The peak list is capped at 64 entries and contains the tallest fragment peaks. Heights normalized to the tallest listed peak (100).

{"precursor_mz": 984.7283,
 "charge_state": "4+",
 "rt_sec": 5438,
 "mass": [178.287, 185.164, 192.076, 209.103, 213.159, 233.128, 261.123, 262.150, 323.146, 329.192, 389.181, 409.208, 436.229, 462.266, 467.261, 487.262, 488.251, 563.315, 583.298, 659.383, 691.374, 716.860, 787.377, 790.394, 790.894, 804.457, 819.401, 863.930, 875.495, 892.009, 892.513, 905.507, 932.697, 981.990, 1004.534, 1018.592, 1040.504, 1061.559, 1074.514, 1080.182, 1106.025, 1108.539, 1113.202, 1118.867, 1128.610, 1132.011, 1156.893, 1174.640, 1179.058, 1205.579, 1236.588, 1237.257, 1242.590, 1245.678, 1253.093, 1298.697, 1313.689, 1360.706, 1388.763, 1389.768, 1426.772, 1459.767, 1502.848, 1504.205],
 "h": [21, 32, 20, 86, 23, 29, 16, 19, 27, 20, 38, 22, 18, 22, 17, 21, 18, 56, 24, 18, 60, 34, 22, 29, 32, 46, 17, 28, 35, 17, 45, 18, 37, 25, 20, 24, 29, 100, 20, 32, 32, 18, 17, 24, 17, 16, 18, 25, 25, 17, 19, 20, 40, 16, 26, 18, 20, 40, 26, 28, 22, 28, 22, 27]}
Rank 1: AHNIFPHITLC[Carbamidomethyl]QFFMC[Carbamidomethyl]EDSKVDALGEALQTTVSR
Assignment confidence: near certain
Not ruled out: none found
Modified residues: carbamidomethylation on C11 and carbamidomethylation on C16
Formula: C172H267N47O53S3
Theoretical neutral mass: 3934.8805 Da
Explained intensity: 49%
Cleavages seen: 20 of 33
Source protein: Ubiquitin-associated and SH3 domain-containing protein B (UBASH3B, Q8TF42)
Location: 120-153
Organism: Homo sapiens
Neutral mass: 3934.884 Da
Matched peaks:
  209.103 b(2)
  262.150 y(2)
  323.146 b(3)
  409.208 b(7) 2+
  436.229 b(4)
  462.266 y(4)
  488.251 int ITLC[Carbamidomethyl]
  563.315 y(5)
  583.298 b(5)
  691.374 y(6)
  716.860 b(12) 2+
  790.394 b(13) 2+
  790.894 b(13) 2+ isotope
  804.457 y(7)
  863.930 b(14) 2+
  875.495 y(8)
  932.697 y(32) 4+
  1004.534 y(9)
  1040.504 y(27) 3+
  1061.559 y(10)
  1174.640 y(11)
  1179.058 y(21) 2+
  1245.678 y(12)
  1360.706 y(13)
  1459.767 y(14)

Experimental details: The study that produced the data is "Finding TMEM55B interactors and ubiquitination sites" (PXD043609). The analysed material came from Homo sapiens. Experimental condition: strain: U2OS; material: cells; genotype: overexpression of TMEM55B-GFP; extract: GFP immunoprecipitation, gel bands. Peptides were produced with trypsin as the protease. The spectra come from Orbitrap Fusion Lumos, and fragmentation was by HCD.